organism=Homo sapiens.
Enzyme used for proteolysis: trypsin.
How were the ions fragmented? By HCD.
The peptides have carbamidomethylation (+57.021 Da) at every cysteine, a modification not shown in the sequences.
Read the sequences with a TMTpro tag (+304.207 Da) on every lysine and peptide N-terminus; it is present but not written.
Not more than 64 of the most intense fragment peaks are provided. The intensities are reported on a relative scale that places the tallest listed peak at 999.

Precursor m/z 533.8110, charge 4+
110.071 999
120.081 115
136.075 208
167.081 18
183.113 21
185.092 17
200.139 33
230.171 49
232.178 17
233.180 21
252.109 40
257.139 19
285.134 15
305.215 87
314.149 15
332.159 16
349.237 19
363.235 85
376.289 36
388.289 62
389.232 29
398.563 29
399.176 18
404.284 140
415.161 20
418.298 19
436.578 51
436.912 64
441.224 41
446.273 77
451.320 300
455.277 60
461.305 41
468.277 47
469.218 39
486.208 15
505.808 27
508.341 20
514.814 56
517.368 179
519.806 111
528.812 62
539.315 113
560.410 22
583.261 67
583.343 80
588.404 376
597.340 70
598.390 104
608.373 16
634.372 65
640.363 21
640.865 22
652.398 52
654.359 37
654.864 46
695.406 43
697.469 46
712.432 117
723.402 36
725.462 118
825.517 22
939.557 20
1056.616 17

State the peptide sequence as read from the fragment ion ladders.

The uncharged mass of the precursor at m/z 533.8110 (4+) is 2131.215 Da.

y series read C-terminus first; origin at water plus a proton (19.018):
y1 451.320: +432.302 = K(+304.21)
y2 598.390: +147.070 = F
y3 712.432: +114.042 = N
y4 825.517: +113.085 = L/I
y5 939.557: +114.040 = N
Mass difference, last y ion to MH+: 1192.67 = residues not identified by this step

Start at 1.007 (a proton) and follow the b series from the N-terminus:
b1 404.284: +403.277 = V with the terminal +304.21
b2 517.368: +113.084 = L/I
b3 588.404: +71.036 = A
b4 725.462: +137.058 = H
b? 1056.616: +331.154 = residues not identified by this step

b 1056.616 plus y 939.557 differs from the neutral mass plus two protons by 137.06 = H

So far the sequence reads VLAH[gap 331.154]HNLNFK, with masses in place of the unread parts. Each L may be isoleucine.

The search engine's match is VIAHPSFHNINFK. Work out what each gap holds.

PSF accounts for the 331.154 gap (calc. 331.153).
Whole peptide: calculated 2131.219 Da, measured 2131.215.

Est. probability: 0.99
Labelled peaks: 451.320 is y1, 598.390 is y2, 712.432 is y3, 825.517 is y4, 939.557 is y5, 404.284 is b1, 517.368 is b2, 588.404 is b3, 725.462 is b4, 363.235 is b4 2+, 455.277 is b6 2+, 1056.616 is b7, 528.812 is b7 2+, 597.340 is b8 2+, 398.563 is b8 3+, 654.359 is b9 2+, 436.578 is b9 3+, 695.406 is y3-NH3, 446.273 is b6-H2O 2+, 519.806 is b7-H2O 2+, 376.289 is a1, 560.410 is a3, 697.469 is a4, 167.081 is internal PS-H2O, 185.092 is internal PS, 252.109 is internal HN, 257.139 is internal FH-CO, 285.134 is internal FH, 314.149 is internal PSF-H2O, 332.159 is internal PSF, 399.176 is internal FHN, 469.218 is internal HPSF, 486.208 is internal SFHN, 583.261 is internal PSFHN, 110.071 is imm. H, 120.081 is imm. F, 305.215 is cleaved tag, 436.912 is b9 3+ isotope, 654.864 is b9 2+ isotope